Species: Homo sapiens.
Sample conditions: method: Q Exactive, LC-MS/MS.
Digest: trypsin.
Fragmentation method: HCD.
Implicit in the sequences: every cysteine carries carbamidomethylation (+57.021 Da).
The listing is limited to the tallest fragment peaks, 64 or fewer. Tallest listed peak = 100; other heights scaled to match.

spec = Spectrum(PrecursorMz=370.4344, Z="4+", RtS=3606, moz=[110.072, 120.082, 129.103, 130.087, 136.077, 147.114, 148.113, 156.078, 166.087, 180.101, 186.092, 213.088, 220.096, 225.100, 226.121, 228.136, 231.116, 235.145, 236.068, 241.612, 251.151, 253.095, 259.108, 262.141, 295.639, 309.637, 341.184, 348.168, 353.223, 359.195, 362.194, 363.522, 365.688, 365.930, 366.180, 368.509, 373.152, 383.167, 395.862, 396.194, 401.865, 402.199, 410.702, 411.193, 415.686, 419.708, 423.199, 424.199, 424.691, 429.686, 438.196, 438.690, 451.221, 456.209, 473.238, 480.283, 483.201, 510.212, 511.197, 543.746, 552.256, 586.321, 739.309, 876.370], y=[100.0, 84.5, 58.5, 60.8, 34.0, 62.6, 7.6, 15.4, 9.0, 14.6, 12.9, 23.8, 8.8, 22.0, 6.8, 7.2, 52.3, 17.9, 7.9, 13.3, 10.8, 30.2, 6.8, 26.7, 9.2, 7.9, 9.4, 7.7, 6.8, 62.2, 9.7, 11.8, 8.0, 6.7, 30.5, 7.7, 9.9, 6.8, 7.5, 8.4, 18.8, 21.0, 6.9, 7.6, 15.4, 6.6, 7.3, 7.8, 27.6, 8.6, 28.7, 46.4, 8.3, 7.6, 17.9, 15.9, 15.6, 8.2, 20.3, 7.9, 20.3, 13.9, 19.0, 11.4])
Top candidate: QFDHLN[Deamidated]HLNPDK - secure
Mods: deamidation on N6 | Elemental formula: C65H95N19O21 | Calculated monoisotopic mass: 1477.6950 Da | Explained intensity: 71% | Taxon: Homo sapiens
Fragment matches:
- 110.072: imm H
- 120.082: imm F
- 129.103: y1-H2O
- 130.087: y1-NH3
- 147.114: y1
- 180.101: y3²⁺
- 213.088: int(PD)
- 225.100: int(DH-CO)
- 228.136: int(LN)
- 251.151: int(HL)
- 253.095: int(DH)
- 259.108: b2-NH3
- 262.141: y2
- 341.184: y3-H2O
- 359.195: y3
- 362.194: y6²⁺
- 363.522: y9³⁺
- 365.930: prec-H2O⁴⁺
- 366.180: prec-NH3⁴⁺
- 373.152: b3-H2O
- 401.865: y10³⁺
- 402.199: y10³⁺ 13C
- 410.702: y7-H2O²⁺
- 411.193: y7-NH3²⁺
- 419.708: y7²⁺
- 438.196: b7-H2O²⁺
- 438.690: b7-NH3²⁺
- 456.209: y4-NH3
- 473.238: y4
- 510.212: b4-H2O
- 511.197: b4-NH3
- 552.256: b9-NH3²⁺
- 586.321: y5
- 739.309: b6-NH3
- 876.370: b7-NH3